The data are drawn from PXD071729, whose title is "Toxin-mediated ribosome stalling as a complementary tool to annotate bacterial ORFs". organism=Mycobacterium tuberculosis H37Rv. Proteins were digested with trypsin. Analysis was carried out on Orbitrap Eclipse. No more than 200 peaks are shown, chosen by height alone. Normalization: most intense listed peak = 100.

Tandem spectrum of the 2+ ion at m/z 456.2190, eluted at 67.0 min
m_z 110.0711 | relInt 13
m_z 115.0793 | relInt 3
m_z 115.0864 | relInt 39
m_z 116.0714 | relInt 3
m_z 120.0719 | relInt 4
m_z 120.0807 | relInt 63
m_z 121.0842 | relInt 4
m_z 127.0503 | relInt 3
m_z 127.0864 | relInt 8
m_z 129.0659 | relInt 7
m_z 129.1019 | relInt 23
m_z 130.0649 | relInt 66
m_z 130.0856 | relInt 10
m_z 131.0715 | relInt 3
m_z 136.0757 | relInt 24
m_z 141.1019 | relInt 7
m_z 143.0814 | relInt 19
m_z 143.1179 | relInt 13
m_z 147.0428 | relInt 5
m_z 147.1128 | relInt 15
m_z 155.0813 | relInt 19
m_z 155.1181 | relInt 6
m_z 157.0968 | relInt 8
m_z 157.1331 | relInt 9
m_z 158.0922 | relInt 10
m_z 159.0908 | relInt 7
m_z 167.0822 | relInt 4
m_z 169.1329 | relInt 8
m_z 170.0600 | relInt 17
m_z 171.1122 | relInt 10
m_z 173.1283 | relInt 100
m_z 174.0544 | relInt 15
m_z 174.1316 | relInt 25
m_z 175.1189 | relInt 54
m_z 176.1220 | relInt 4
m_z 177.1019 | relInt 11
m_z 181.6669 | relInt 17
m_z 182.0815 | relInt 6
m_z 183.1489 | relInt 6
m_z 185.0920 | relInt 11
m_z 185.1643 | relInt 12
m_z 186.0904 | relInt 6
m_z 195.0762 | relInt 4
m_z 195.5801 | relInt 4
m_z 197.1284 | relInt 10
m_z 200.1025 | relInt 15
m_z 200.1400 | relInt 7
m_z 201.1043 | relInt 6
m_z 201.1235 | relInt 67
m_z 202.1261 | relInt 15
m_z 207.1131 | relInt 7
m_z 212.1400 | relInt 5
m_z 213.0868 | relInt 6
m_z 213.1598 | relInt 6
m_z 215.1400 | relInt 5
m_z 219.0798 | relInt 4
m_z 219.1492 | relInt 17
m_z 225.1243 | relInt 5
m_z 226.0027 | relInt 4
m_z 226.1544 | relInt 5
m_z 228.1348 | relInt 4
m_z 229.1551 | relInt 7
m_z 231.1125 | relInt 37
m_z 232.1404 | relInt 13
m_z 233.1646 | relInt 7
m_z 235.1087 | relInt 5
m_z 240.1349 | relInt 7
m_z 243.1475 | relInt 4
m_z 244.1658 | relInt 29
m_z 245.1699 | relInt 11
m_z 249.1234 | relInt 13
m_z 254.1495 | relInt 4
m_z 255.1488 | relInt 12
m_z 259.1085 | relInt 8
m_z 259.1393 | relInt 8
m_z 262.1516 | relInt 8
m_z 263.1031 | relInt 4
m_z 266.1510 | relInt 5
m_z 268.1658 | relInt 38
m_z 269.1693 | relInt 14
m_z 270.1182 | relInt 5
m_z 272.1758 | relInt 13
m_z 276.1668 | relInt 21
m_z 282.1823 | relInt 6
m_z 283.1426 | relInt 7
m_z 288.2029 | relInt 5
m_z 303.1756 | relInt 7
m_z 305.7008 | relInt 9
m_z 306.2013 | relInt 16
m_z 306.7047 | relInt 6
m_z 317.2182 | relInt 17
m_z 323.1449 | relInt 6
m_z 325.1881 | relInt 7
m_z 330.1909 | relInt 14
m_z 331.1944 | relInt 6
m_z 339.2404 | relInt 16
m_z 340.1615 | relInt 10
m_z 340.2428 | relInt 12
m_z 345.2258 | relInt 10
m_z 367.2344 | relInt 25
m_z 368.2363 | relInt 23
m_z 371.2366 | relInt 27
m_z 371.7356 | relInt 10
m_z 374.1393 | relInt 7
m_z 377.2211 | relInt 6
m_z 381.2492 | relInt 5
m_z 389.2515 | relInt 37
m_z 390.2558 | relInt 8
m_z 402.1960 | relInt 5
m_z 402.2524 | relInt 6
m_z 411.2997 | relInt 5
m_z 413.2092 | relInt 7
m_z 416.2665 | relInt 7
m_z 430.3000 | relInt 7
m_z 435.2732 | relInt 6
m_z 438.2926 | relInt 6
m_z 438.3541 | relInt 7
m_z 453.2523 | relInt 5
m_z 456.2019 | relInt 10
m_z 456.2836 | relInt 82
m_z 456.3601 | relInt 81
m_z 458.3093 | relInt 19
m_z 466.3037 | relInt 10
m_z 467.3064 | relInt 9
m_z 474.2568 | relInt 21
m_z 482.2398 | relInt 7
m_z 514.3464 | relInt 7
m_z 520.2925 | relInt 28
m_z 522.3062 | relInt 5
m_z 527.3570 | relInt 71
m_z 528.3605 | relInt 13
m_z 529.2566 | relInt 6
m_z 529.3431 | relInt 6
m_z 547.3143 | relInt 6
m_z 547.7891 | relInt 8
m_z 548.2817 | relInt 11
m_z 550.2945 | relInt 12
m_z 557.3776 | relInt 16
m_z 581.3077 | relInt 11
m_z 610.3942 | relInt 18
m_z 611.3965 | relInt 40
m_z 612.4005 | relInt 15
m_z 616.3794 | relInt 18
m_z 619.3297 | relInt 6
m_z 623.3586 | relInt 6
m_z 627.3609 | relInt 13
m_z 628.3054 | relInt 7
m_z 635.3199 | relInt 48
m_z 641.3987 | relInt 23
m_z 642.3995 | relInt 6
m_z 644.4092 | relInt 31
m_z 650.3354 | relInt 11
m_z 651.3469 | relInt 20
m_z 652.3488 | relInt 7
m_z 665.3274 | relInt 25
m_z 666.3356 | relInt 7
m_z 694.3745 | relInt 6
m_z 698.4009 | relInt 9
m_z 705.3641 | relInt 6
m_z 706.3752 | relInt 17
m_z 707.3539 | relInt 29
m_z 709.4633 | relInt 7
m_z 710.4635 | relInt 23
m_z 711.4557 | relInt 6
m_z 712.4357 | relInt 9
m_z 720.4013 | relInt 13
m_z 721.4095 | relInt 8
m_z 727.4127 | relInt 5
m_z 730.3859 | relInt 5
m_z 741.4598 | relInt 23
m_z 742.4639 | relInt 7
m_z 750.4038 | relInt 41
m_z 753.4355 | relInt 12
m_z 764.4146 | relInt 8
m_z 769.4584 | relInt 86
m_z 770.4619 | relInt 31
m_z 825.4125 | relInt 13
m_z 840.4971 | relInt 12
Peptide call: EFDMLTR
Conf.: 98%
Calculated monoisotopic mass: 910.4219 Da
Mass error: +1.7 ppm
Share of listed intensity explained: 13%
Cleavages seen: 5 of 6
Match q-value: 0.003
Source protein: Probable peptidase (Rv0457c, O07178)
Species: Mycobacterium tuberculosis
Precursor neutral mass: 910.423 Da
Stretches of unproven order: E1-F2
Interpreted peaks: immonium F 120.0807; y1 175.1189; y5 635.3199; y3 389.2515; y4 520.2925; y3-H2O 371.2366; y2 276.1668; a2 249.1234; y1-NH3 158.0922; y2-NH3 259.1393; y3 iso1 390.2558; b2-H2O 259.1085; b3-H2O 374.1393; y1 iso1 176.1220; immonium F iso1 121.0842